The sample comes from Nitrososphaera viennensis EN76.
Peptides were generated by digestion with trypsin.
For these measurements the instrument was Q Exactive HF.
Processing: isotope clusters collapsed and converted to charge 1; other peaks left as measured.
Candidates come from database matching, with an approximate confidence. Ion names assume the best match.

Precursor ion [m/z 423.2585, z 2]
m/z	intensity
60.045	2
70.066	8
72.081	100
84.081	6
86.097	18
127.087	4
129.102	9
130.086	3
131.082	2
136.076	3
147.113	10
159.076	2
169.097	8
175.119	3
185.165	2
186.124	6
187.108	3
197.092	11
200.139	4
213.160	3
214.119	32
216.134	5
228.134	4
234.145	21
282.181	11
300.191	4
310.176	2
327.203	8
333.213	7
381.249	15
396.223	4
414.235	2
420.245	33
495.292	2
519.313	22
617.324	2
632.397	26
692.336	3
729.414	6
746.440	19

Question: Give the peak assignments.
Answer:
- S immonium, 60.05
- V immonium, 72.08
- K-NH3 immonium, 84.08
- L/I immonium, 86.10
- y1-H2O, 129.10
- y1-NH3, 130.09
- y1, 147.11
- internal-VS-H2O, 169.10
- internal-LV-CO, 185.17
- a2, 186.12
- internal-VS, 187.11
- b2-NH3, 197.09
- internal-NL-CO, 200.14
- internal-LV, 213.16
- b2, 214.12
- y2-H2O, 216.13
- internal-NL, 228.13
- y2, 234.15
- internal-LVS-H2O, 282.18
- internal-LVS, 300.19
- b3-NH3, 310.18
- b3, 327.20
- y3, 333.21
- internal-NLVS, 414.24
- y4, 420.25
- b5-H2O, 495.29
- y5, 519.31
- y6, 632.40
- y7-NH3, 729.41
- y7, 746.44

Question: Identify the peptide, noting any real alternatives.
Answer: VNLVSVSK - firm

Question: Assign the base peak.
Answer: The ion V immonium gives the peak at m/z 72.081; it corresponds to the immonium ion of valine.

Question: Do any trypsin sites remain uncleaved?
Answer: Missed sites: 0.

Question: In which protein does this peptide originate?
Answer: Putative amino acid transporter (NVIE_026360, A0A060HP80), residues 672 to 679.

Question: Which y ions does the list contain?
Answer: y1, y2, y3, y4, y5, y6 and y7.